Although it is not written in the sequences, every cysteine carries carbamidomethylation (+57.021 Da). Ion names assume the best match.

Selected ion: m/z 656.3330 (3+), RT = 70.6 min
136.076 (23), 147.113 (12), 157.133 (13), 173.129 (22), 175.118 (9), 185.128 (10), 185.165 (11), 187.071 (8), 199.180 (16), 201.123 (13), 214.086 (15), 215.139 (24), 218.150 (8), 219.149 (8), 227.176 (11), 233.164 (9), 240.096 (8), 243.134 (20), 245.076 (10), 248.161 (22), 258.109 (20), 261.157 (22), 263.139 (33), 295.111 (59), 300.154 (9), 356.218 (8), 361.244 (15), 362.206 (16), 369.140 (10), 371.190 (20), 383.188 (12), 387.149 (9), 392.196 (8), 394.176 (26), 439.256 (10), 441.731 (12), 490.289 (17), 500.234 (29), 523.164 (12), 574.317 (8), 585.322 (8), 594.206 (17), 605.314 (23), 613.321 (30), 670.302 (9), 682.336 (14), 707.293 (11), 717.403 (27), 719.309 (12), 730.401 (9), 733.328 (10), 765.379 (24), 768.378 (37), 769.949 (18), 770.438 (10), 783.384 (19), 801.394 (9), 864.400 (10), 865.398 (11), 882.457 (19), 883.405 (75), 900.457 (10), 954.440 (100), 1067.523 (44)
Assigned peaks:
147.113  y1 +K
248.161  y2 +T
361.244  y3 +I
490.289  y4 +E
605.314  y5 +D
768.378  y6 +Y
883.405  y7 +D
954.440  y8 +A
1067.523  y9 +I
243.134  b2 +IE
371.190  b3 +Q
500.234  b4 +E
613.321  b5 +L
801.394  b7 +ST
900.457  b8 +V
865.398  y7-18
682.336  b6-18
783.384  b7-18
882.457  b8-18
215.139  a2
585.322  a5
157.133  int(IA-28)
173.129  int(LS-28)
185.128  int(IA)
187.071  int(AD)
201.123  int(LS)
240.096  int(EQ-18)
245.076  int(DE)
258.109  int(EQ)
300.154  int(IAD)
369.140  int(EQE-18)
387.149  int(EQE)
523.164  int(DYDE)
136.076  imm(Y)
Best candidate: IEQELSTVIADYDEITK
Probability correct: 0.99
Also possible: none in contention
PTMs: none | Chemical formula: C86H139N19O33 | Monoisotopic mass: 1965.9783 Da | Mass error: -0.6 ppm | Intensity explained: 61% | Measured neutral mass: 1965.977 Da

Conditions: Taxon: Psylliodes chrysocephalus. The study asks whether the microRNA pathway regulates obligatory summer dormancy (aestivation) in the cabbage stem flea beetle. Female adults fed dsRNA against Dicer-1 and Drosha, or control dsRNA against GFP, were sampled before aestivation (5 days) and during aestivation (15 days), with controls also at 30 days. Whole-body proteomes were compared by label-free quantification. Recorded for this sample: material: whole body, adult females (pool of 4). Protein digestion was performed with trypsin. Instrument = Q Exactive; fragmentation = HCD.